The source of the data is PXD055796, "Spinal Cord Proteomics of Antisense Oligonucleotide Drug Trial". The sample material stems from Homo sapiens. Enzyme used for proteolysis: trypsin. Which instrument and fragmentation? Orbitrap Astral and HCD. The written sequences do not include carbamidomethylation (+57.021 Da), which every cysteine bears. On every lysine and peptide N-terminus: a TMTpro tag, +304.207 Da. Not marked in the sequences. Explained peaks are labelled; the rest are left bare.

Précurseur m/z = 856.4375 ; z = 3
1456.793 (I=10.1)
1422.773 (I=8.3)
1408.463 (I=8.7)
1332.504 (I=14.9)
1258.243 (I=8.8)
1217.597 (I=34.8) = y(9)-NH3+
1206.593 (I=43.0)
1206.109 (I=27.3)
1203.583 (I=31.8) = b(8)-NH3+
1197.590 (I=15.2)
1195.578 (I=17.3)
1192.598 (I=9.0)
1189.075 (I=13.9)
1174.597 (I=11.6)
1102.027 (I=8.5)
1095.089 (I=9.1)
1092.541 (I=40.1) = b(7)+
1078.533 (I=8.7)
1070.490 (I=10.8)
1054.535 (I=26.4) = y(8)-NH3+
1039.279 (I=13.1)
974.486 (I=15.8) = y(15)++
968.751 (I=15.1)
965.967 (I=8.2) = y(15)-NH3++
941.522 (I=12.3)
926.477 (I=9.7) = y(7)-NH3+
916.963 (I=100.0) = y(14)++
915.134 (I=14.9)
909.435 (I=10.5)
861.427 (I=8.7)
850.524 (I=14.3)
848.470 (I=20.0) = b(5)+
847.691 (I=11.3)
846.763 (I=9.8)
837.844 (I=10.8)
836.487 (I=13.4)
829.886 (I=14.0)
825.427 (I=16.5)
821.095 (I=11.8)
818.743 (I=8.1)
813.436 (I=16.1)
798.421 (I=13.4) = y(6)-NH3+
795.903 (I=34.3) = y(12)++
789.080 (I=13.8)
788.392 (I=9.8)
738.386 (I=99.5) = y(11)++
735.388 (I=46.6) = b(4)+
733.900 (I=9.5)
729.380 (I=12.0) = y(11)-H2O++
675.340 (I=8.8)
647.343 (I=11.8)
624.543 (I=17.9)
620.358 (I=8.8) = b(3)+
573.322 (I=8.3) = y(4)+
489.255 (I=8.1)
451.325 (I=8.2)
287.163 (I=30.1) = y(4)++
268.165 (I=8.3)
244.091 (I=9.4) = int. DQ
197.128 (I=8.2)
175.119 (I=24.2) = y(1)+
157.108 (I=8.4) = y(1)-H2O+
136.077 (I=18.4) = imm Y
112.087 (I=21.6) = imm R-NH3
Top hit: SIDDLEDQLYQQLEQNRR (90%)
PTMs: only the fixed ones | Share of listed intensity explained: 54% | Bonds covered: 7 of 17 | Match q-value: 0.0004 | Protein match: Isoform 5 of Tropomyosin alpha-1 chain (TPM1, P09493-5) | Taxon: Homo sapiens | Observed mass: 2566.291 Da | Order taken from the database: S1-D3, Q8-E14, Q15-R17